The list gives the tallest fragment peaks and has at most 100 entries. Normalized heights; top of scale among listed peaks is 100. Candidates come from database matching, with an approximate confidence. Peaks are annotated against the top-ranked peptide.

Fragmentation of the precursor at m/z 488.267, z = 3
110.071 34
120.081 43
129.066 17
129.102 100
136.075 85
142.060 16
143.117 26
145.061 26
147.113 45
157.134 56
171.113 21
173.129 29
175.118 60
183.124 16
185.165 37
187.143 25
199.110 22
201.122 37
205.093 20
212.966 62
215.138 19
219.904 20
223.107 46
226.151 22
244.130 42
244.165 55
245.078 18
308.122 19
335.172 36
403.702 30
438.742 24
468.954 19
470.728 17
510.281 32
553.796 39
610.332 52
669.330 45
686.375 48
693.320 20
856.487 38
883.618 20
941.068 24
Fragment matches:
y1	147.113
y2	244.165
y6	686.375
y8	856.487
y9++	510.281
y10++	553.796
b2	145.061
b3	244.130
y1-H2O	129.102
int. SYG	308.122
imm(Y)	136.075
Peptide: SGVLSYGLGQEKPK [confident, 99%]
Modified residues: none
Elemental formula: C65H107N17O21
Calculated monoisotopic mass: 1461.7827 Da
Matched intensity: 36%
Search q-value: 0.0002
Precursor neutral mass: 1461.779 Da

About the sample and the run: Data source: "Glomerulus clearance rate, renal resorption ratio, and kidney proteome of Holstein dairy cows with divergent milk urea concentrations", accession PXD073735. The sample under study is from Bos taurus. Digested with trypsin. Measurements were performed with Q Exactive HF as the instrument.